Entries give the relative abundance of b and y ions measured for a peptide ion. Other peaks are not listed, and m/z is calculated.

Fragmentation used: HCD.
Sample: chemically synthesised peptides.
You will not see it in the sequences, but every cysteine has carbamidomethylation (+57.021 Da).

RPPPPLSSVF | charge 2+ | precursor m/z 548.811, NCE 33
166.0863,0.491 y1
254.1611,0.488 b2
265.1547,0.125 y2
273.1634,0.526 b5++
329.7054,0.224 b6++
351.2139,0.054 b3
373.2214,0.051 b7++
416.7374,0.062 b8++
448.2667,0.054 b4
466.2716,0.038 b9++
658.4035,0.322 b6
745.4355,0.187 b7
746.4083,0.076 y7
832.4676,1.000 b8
931.5359,0.323 b9

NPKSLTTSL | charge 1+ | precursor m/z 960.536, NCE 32
212.1030,0.421 b2
340.1979,0.880 b3
427.2299,0.827 b4
540.3140,0.906 b5
641.3617,0.839 b6
742.4094,0.590 b7
749.4404,1.000 y7
846.4931,0.825 y8

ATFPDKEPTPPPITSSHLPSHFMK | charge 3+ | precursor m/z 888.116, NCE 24
147.1128,0.152 y1
278.1533,0.077 y2
636.3137,0.144 y11++
746.3654,0.412 y6
789.3777,0.294 b7
790.4037,0.273 b15++
838.4349,1.000 y15++
937.4851,0.363 y17++
958.9913,0.266 b18++
987.4782,0.458 b9
1002.0064,0.133 y18++
1066.0538,0.088 y19++
1172.0938,0.100 y21++
1271.6201,0.121 y11
1481.7570,0.093 y13
1578.8097,0.092 y14

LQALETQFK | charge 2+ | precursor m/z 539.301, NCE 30
147.1128,0.023 y1
242.1499,0.400 b2
294.1812,0.064 y2
313.1870,0.137 b3
383.2107,0.013 y6++
422.2398,0.032 y3
426.2711,0.004 b4
482.7585,0.020 y8++
523.2875,0.149 y4
652.3301,0.170 y5
765.4141,0.223 y6
836.4512,1.000 y7
964.5098,0.053 y8

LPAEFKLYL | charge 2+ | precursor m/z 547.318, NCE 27
132.1019,0.059 y1
211.1441,0.078 b2
282.1812,0.017 b3
295.1652,0.057 y2
411.2238,0.036 b4
481.7709,0.068 b8++
490.7762,1.000 y8++
683.4127,0.044 y5
686.3872,0.043 b6
799.4713,0.047 b7
812.4553,0.054 y6
883.4924,0.190 y7
962.5346,0.050 b8
980.5452,0.120 y8

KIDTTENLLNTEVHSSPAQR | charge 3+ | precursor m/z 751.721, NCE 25
175.1190,0.291 y1
391.6988,0.834 y7++
441.2330,0.393 y8++
458.2609,0.439 b4
471.2674,0.227 y4
556.2782,0.164 y10++
558.2994,0.417 y5
613.2996,0.258 y11++
645.3315,0.868 y6
669.8417,0.356 y12++
688.3512,0.242 b6
726.3837,0.206 y13++
782.3904,1.000 y7
783.4052,0.854 y14++
804.9150,0.247 b14++
847.9265,0.420 y15++
848.4310,0.576 b15++
881.4588,0.174 y8
898.4503,0.846 y16++
915.4782,0.198 b8
1225.5920,0.256 y11

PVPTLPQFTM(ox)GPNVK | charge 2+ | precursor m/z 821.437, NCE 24
147.1128,0.007 y1
197.1284,0.054 b2
246.1812,0.002 y2
294.1812,0.073 b3
395.2289,0.017 b4
457.2769,0.003 y4
508.3130,0.106 b5
514.2984,0.011 y5
567.7842,0.064 y10++
605.3657,0.002 b6
624.3263,0.032 y11++
661.3338,0.007 y6
723.3765,1.000 y13++
733.4243,0.002 b7
762.3815,0.015 y7
772.9107,0.022 y14++
880.4927,0.005 b8
909.4499,0.013 y8
1037.5084,0.007 y9
1134.5612,0.347 y10
1247.6453,0.020 y11
1348.6930,0.009 y12
1445.7457,0.062 y13
1495.7614,0.002 b14

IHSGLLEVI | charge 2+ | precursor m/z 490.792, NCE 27
132.1019,0.414 y1
231.1703,0.250 y2
251.1503,0.051 b2
311.1896,0.018 b6++
375.7109,0.052 b7++
395.2037,0.019 b4
508.2878,0.126 b5
621.3719,0.202 b6
750.4145,1.000 b7
849.4828,0.354 b8